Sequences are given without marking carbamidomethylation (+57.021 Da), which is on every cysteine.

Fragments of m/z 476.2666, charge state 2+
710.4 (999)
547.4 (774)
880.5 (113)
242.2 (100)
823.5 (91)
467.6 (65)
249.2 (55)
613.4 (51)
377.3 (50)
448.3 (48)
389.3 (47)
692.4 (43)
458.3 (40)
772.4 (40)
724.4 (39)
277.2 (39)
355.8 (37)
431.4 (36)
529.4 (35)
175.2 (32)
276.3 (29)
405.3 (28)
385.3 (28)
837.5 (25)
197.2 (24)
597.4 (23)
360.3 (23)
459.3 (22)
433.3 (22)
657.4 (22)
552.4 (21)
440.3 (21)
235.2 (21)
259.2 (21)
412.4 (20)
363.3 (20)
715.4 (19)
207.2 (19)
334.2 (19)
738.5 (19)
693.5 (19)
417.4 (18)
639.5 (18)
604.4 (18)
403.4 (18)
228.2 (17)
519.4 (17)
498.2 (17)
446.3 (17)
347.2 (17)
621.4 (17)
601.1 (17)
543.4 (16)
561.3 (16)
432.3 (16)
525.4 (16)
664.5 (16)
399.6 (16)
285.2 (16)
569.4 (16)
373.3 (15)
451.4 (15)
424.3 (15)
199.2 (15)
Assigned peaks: 175.2: y1, 276.3: y2, 389.3: y3, 547.4: y5, 710.4: y6, 355.8: y6++, 823.5: y7, 412.4: y7++, 880.5: y8, 242.2: b3, 405.3: b4, 259.2: y2-NH3, 529.4: y5-H2O, 692.4: y6-H2O, 377.3: a4, 448.3: a5
Proposed peptides:
#1 AGLYASLTR (confidence 0.99)
Mass error: +0.1 ppm; Explained intensity: 69%; Bond coverage: 7 of 8

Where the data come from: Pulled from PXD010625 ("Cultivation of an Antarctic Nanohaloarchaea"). Conditions of this sample: run type: fraction series; organism: Candidatus Nanohaloarchaeum antarcticus with Halorubrum lacusprofundi (enrichment co-culture); material: cells (whole cell protein extract); extract: SDS-PAGE gel slice, in-gel trypsin digest; fraction: gel slice 52-95 kDa. Peptides were produced with trypsin as the protease. The spectra were recorded on Orbitrap Fusion Lumos. The fragment scans are low resolution (about ±0.5 m/z).